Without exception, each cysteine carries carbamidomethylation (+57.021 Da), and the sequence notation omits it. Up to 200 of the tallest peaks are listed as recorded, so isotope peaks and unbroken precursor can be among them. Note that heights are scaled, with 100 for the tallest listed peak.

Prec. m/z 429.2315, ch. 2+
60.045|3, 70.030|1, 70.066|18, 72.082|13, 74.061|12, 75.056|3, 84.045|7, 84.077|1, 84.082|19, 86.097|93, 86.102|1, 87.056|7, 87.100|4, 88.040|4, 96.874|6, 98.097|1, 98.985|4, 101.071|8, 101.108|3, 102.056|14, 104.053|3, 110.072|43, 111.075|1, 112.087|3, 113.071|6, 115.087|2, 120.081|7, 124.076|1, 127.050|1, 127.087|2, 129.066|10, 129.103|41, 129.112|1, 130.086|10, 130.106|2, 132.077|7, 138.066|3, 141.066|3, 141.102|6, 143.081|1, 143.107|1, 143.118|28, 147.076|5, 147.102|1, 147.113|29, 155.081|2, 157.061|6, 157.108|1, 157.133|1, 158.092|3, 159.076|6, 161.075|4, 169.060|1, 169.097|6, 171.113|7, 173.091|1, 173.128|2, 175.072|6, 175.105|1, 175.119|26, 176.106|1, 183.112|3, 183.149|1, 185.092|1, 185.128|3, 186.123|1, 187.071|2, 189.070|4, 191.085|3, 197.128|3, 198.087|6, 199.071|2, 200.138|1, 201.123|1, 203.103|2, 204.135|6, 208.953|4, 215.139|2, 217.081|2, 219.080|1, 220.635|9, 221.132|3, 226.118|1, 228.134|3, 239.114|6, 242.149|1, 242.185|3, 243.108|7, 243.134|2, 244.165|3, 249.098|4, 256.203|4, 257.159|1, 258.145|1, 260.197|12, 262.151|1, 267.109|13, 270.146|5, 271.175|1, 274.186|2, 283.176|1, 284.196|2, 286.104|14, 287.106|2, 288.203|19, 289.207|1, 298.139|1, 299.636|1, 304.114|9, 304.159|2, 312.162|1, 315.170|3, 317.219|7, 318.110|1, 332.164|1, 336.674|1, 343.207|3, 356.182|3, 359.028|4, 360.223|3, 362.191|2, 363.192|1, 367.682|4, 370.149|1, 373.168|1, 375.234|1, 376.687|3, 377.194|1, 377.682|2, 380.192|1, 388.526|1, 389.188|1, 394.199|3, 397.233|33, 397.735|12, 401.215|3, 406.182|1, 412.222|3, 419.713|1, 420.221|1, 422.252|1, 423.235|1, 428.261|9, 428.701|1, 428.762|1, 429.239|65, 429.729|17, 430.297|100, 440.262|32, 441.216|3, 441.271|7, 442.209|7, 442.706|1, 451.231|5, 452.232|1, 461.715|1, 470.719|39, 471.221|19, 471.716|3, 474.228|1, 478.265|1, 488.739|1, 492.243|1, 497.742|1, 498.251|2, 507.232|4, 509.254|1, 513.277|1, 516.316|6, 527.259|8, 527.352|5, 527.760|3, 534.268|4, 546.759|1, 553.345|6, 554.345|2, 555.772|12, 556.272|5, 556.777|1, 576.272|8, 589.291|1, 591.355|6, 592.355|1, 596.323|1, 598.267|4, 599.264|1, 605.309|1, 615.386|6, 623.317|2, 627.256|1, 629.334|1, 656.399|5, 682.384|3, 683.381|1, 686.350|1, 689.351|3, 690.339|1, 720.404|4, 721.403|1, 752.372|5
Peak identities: y(1) (147.113), y(2) (260.197), y(4) (478.265), y(5) (591.355), y(6) (720.404), b(2) (267.109), b(3) (380.192), b(4) (451.231), b(4)++ (226.118), b(5) (598.267), b(5)++ (299.636), b(6)++ (356.182), y(1)-H2O (129.103), y(1)-NH3 (130.086), y(2)-H2O (242.185), y(6)-CH4SO (656.399), b(2)-H2O (249.098), b(5)-CH4SO (534.268), a(2) (239.114), a(4) (423.235), parent-CH4SO++ (397.233), parent-H2O++ (420.221), LAM[Oxidation] internal (332.164), Imm-E-H2O (84.045), Imm-K-NH3 (84.082), Imm-L/I (86.097), Imm-K (101.108), Imm-E (102.056), Imm-M (104.053), Imm-H (110.072), Imm-L/I iso1 (87.100), Imm-H iso1 (111.075), y(1)-H2O iso1 (130.106), parent-CH4SO++ iso1 (397.735), b(4) iso1 (452.232), y(5) iso1 (592.355), y(6) iso1 (721.403)
Top hit: HELAM[Oxidation]LK - secure
PTMs: oxidation on M5 | Monoisotopic mass: 856.4477 Da | Bond coverage: 6 of 6 | Order not shown by the fragments: none

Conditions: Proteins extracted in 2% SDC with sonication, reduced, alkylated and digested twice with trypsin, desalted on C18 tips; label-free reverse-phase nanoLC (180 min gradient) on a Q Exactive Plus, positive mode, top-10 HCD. Sample conditions: organism: Synechococcus; treatment: cyanophage infection. Proteins were proteolysed with trypsin. The peptide ions were fragmented by HCD.